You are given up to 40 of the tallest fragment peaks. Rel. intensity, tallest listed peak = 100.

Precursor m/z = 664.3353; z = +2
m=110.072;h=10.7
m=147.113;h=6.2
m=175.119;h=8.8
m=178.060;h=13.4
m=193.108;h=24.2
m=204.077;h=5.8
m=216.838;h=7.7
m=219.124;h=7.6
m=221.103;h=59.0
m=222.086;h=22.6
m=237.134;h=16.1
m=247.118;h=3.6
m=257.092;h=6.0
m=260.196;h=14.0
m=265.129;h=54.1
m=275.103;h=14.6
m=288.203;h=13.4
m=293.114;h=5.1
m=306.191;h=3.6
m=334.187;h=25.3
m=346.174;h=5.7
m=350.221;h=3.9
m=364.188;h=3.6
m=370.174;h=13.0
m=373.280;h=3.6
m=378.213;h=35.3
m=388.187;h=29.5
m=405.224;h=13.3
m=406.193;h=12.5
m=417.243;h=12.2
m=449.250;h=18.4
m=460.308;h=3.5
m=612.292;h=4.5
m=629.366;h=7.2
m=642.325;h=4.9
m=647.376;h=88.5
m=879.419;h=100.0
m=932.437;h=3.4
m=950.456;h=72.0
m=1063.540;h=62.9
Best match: [Delta:H(2)C(2)]-THLAPYSDELR
Assignment confidence: 80%
Could also be: none found
Ion assignments:
immonium H	110.072
y1	175.119
a2	237.134
b2-H2O	247.118
b2	265.129
y2	288.203
a3	350.221
b3	378.213
y3	417.243
b4	449.250
y7	879.419
y8-H2O	932.437
y8	950.456
y9	1063.540

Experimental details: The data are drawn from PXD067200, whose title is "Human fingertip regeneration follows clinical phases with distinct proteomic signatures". Species of origin: Homo sapiens. Experimental condition: material: wound fluid; clinical group: fingertip amputation wound; treatment: silicone finger cap. Peptides were produced with trypsin as the protease. Run on Q Exactive HF.